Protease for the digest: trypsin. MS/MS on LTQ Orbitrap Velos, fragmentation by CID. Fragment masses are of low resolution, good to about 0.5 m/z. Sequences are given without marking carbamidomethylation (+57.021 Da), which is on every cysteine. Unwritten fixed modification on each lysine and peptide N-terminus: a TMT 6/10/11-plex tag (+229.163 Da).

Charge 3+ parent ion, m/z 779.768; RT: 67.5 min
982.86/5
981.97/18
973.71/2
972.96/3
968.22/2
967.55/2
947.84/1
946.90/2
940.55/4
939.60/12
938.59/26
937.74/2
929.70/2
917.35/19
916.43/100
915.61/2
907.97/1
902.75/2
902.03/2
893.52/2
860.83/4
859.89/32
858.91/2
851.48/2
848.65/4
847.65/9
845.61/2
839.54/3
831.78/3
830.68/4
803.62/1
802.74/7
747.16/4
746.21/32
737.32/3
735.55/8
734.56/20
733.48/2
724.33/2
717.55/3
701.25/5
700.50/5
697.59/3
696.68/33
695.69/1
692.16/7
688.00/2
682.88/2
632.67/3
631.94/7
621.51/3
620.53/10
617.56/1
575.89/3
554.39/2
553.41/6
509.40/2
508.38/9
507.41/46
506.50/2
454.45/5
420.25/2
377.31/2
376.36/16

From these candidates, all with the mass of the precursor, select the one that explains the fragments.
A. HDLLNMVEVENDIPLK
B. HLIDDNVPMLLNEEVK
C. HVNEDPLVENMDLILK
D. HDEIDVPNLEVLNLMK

D (HDEIDVPNLEVLNLMK).

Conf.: very strong
Peaks accounted for:
916.43 b14++
507.41 y2
696.68 b10++
859.89 b13++
746.21 b11++
938.59 b6
734.56 y4
981.97 b15++
376.36 y1
939.60 b6 iso1
620.53 y3
847.65 y5
508.38 y2 iso1
735.55 y4 iso1
631.94 b9++
700.50 y10++
454.45 a2
848.65 y5 iso1
839.54 b5
621.51 y3 iso1
717.55 y4-NH3
377.31 y1 iso1